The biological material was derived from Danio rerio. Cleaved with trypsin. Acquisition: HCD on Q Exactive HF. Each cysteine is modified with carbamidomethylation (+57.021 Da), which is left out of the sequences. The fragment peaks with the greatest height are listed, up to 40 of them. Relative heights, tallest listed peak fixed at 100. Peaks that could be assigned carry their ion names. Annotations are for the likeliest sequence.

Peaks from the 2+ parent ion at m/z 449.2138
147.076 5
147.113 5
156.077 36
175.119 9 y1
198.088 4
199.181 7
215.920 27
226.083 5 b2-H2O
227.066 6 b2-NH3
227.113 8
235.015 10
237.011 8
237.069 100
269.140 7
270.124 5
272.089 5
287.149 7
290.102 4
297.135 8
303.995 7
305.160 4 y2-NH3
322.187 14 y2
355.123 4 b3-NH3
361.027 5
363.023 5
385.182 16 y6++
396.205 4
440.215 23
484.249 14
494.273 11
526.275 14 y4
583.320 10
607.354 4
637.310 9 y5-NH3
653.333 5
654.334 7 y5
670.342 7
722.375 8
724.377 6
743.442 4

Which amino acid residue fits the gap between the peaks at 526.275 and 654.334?
They sit 128.059 apart, and that matches glutamine (Q) (residue mass 128.059).

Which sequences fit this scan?
#1 QDQGFFR (99%)

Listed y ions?
y1, y2, y4, y5 and y6.